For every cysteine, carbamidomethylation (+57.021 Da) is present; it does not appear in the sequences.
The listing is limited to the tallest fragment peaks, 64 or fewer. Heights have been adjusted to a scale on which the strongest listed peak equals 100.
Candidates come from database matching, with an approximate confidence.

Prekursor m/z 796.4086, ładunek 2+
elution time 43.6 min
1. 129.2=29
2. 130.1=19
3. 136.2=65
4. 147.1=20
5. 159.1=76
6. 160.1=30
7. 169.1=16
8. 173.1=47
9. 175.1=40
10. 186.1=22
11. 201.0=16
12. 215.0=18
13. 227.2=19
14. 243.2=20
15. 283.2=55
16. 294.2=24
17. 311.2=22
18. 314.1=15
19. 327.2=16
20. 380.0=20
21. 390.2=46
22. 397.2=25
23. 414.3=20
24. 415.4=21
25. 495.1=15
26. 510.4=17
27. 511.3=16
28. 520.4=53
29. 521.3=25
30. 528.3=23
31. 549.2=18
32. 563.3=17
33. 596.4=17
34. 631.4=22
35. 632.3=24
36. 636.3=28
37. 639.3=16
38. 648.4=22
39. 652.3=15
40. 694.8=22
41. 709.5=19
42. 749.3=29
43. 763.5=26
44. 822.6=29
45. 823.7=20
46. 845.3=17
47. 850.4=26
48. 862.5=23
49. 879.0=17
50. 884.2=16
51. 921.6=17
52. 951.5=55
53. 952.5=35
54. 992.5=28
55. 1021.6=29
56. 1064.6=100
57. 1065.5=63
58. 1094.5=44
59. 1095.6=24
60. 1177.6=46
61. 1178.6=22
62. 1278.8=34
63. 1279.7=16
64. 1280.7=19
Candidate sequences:
#1 ANQTILTTIMDASGR [0.99]
Error: -0.6 ppm
Intensity explained: 37%
Cleavages seen: 10 of 14
Order not fixed by the main ion series: A1-N2, M10-D11, A12-G14
Fragment annotation: y10 = 1064.6 | y10 13C = 1065.5 | y9 = 951.5 | y11 = 1177.6 | y4 = 390.2 | y1 = 175.1 | y9 13C = 952.5 | y12 = 1278.8 | y7 = 749.3 | y6 = 636.3 | y8 = 850.4 | b4-H2O = 397.2 | b5 = 528.3 | b2 = 186.1 | y11 13C = 1178.6 | b4 = 415.4 | y12 13C = 1279.7 | b2-NH3 = 169.1 | b3 = 314.1

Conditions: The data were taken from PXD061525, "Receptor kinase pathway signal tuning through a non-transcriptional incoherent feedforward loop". Source species: Arabidopsis thaliana. Sample conditions: treatment: mock; material: seedlings; time: 2 h treatment; extract: anti-GFP immunoprecipitate, MAKR5 gel band 60-100 kDa. The protein sample was treated with trypsin for digestion. Mass spectrometer: Orbitrap Fusion. Low-resolution MS/MS; allow 0.5 m/z on fragment masses.